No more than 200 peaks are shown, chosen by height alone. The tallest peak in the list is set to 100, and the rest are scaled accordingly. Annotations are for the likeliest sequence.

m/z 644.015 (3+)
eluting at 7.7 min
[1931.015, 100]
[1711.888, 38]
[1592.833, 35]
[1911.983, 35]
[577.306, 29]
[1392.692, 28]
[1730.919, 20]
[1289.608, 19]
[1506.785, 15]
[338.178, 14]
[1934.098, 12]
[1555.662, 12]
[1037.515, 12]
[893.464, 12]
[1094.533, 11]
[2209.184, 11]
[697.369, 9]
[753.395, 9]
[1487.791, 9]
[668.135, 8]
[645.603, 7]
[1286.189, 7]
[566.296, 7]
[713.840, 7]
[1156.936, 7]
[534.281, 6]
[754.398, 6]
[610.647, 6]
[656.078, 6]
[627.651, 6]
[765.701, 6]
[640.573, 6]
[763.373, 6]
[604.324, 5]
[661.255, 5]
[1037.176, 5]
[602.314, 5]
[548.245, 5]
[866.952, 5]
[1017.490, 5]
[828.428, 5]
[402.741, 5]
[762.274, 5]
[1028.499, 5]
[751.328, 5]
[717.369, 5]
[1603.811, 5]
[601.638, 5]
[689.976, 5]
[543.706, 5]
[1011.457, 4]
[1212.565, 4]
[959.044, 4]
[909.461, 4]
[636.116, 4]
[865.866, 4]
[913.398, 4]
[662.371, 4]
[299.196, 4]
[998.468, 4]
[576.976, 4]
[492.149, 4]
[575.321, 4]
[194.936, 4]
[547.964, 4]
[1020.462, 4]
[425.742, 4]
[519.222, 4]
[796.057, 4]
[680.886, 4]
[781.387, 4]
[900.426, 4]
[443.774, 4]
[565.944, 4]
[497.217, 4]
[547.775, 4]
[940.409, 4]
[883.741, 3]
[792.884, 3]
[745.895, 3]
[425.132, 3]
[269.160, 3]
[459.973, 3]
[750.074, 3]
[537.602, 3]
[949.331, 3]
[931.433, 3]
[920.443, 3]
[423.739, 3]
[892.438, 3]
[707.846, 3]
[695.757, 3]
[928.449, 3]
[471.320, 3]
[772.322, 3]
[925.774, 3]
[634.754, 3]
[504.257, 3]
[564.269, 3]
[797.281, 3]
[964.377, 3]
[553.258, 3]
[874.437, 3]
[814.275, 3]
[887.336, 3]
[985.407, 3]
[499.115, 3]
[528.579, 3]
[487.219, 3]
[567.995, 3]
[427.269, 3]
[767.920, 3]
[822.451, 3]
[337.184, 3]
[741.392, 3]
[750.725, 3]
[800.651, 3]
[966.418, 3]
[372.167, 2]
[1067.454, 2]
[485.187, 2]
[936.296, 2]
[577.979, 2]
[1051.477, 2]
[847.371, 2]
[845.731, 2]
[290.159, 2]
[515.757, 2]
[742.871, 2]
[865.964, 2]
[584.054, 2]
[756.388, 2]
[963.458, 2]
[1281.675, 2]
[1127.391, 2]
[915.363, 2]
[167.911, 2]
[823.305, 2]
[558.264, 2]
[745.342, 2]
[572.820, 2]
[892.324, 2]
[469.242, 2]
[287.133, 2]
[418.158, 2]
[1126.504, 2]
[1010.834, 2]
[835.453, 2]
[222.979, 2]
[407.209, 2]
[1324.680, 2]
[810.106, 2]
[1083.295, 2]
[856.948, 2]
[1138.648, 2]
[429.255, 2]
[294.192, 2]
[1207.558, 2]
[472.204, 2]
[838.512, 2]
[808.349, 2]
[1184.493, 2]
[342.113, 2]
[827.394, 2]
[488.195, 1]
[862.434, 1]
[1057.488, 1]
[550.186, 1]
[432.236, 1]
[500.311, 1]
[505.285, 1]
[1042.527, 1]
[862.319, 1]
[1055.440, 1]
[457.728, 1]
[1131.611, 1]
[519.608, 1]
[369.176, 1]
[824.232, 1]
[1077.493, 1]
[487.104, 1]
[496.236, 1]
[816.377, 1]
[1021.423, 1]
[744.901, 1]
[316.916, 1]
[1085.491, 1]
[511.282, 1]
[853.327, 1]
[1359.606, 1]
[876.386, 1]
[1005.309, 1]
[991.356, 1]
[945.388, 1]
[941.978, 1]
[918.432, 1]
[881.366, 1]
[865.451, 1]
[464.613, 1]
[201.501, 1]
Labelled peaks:
b3	338.178
b4-H2O	407.209
y10^2	547.775
b12^2	575.321
b6-H2O	577.306
y11^2	604.324
y14-NH3^2	744.901
y6-H2O	763.373
y6	781.387
y16-NH3^2	856.948
y16^2	865.451
y7-NH3	892.438
y7	909.461
y8-NH3	963.458
y9	1037.515
y10-NH3	1077.493
y10	1094.533
b12-H2O	1131.611
y14-H2O	1487.791
y15	1592.833
y16-H2O	1711.888
Putative peptide: SLHSIGKIGGAQNRNYSK
Confidence in the match: 90%
Mods: none
Formula: C82H136N28O26
Matched intensity: 20%
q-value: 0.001
Protein match: Macrophage migration inhibitory factor (Mif, P34884)
Taxon: Mus musculus
Measured neutral mass: 1929.023 Da
Stretches of unproven order: S1-L2, S4-K7, G10-A11, N13-K18

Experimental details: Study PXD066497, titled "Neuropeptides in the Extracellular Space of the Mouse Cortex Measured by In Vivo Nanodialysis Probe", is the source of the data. The sample under study is from Mus musculus. The analysis was done without digesting the sample with a protease. Analysis was carried out on timsTOF Pro.